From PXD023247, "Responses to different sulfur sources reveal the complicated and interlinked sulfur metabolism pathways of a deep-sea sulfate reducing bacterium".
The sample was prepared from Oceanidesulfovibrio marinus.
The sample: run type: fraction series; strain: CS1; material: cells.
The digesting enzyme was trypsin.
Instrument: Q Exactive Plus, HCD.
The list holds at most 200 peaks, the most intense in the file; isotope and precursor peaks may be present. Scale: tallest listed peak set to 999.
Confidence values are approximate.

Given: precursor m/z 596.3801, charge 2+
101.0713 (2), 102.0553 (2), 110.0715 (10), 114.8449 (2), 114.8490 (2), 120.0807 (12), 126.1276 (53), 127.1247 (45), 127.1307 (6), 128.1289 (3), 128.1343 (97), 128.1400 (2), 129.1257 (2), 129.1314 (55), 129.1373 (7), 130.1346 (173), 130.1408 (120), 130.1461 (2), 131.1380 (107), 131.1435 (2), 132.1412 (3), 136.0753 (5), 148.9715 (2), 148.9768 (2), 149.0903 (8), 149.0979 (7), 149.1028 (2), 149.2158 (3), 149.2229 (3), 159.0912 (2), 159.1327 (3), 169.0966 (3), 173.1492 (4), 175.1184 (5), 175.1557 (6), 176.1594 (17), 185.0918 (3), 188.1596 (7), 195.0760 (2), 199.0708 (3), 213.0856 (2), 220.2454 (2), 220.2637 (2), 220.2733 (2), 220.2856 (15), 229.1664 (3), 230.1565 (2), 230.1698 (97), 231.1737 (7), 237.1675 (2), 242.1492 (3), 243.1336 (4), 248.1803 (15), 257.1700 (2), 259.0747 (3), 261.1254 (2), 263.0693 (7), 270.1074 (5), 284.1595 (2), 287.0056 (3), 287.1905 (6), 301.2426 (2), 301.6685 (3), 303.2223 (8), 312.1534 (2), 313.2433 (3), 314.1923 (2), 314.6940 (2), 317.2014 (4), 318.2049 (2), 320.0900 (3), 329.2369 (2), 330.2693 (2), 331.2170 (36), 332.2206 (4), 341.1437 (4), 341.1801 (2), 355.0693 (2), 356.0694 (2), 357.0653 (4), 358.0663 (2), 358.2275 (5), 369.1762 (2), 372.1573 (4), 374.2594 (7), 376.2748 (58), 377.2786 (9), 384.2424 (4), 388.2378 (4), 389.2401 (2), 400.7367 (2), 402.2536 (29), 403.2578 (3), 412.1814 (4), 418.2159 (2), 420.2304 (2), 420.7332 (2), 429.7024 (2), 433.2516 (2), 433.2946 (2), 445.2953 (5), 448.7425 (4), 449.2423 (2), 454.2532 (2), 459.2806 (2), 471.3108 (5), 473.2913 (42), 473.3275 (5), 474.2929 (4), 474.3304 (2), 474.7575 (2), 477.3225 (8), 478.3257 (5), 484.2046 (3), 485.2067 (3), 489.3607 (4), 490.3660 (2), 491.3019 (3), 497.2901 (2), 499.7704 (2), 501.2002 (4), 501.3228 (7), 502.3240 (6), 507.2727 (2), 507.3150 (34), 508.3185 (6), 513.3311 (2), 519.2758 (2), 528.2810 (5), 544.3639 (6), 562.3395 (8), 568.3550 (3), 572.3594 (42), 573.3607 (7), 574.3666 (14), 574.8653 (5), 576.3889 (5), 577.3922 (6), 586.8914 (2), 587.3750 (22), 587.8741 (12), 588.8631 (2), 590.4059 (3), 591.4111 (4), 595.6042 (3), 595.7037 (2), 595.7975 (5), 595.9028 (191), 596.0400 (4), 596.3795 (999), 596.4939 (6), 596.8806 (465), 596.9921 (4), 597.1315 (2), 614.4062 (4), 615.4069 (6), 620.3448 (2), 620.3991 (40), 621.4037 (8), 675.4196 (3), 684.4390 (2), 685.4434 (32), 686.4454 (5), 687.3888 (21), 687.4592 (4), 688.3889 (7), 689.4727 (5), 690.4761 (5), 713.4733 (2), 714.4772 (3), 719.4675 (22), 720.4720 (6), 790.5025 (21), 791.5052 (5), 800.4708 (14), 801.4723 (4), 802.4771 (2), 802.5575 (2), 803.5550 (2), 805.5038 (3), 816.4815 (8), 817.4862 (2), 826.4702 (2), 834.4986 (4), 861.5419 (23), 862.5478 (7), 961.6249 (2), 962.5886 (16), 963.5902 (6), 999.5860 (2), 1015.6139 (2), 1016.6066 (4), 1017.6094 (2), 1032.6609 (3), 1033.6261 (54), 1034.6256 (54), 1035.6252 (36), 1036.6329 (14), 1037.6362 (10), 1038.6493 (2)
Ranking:
  (+229.16)-TAAVLMK(+229.16) (99%)
Chemical formula: C48[13C]8H100N10[15N]2O13S
Calculated monoisotopic mass: 1190.7463 Da
Mass error: -0.5 ppm
Backbone bonds with an ion: 6 of 6
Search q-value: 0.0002
Stretches of unproven order: none
Peak assignments: 126.1276 = tag reporter; 127.1247 = tag reporter; 127.1307 = tag reporter; 128.1289 = tag reporter; 128.1343 = tag reporter; 128.1400 = tag reporter; 129.1257 = tag reporter; 129.1314 = tag reporter; 129.1373 = tag reporter; 130.1346 = tag reporter; 130.1408 = tag reporter; 130.1461 = tag reporter; 131.1380 = tag reporter; 131.1435 = tag reporter; 132.1412 = tag reporter M+1; 230.1698 = tag ion; 231.1737 = tag ion M+1; 242.1492 = internal AAV; 303.2223 = a1; 331.2170 = b1; 332.2206 = b1 M+1; 374.2594 = a2; 376.2748 = y1; 377.2786 = y1 M+1; 384.2424 = b2-H2O; 402.2536 = b2; 403.2578 = b2 M+1; 445.2953 = a3; 473.2913 = b3; 474.2929 = b3 M+1; 507.3150 = y2; 508.3185 = y2 M+1; 544.3639 = a4; 572.3594 = b4; 573.3607 = b4 M+1; 587.3750 = precursor-H2O++; 587.8741 = precursor-H2O++ M+1; 596.3795 = precursor++; 596.8806 = precursor++ M+1; 620.3991 = y3; 621.4037 = y3 M+1; 685.4434 = b5; 686.4454 = b5 M+1; 719.4675 = y4; 720.4720 = y4 M+1; 790.5025 = y5; 791.5052 = y5 M+1; 816.4815 = b6; 817.4862 = b6 M+1; 861.5419 = y6; 862.5478 = y6 M+1
Likely also present: (+229.16)-SALIVTK(+229.16), 2+, precursor 595.40. Ions: 388.2378 = b2; 477.3225 = y2; 501.3228 = b3; 576.3889 = y3; 614.4062 = b4; 689.4727 = y4; 713.4733 = b5; 802.5575 = y5